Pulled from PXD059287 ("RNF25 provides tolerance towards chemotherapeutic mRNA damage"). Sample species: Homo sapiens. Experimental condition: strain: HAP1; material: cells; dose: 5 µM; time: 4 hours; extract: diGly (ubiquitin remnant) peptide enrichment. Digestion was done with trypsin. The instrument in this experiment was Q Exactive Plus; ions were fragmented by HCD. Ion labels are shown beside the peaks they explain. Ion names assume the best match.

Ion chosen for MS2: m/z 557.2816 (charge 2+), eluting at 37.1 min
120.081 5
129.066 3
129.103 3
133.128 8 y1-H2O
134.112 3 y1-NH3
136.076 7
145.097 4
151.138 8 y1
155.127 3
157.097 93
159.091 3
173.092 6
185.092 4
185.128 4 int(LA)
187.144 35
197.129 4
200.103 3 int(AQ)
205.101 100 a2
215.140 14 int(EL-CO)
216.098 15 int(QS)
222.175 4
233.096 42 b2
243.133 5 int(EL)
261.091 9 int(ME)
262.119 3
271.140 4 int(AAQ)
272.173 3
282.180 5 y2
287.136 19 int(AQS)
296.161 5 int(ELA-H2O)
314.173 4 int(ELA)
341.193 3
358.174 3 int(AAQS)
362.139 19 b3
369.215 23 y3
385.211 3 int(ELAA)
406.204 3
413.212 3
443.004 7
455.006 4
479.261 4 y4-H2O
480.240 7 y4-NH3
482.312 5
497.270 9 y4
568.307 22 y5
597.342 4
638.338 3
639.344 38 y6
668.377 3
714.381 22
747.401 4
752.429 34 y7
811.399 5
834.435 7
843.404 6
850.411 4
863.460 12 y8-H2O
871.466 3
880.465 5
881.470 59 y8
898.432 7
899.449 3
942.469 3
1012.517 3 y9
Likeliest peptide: TMELAAQSMK(+4)
Confidence: 99%
Also possible: none found
Molecular formula: C45H76[2H]4N12O16S2; Calculated mass: 1112.5508 Da; Precursor mass error: -1.9 ppm; Matched intensity: 63%; Bonds covered: 9 of 9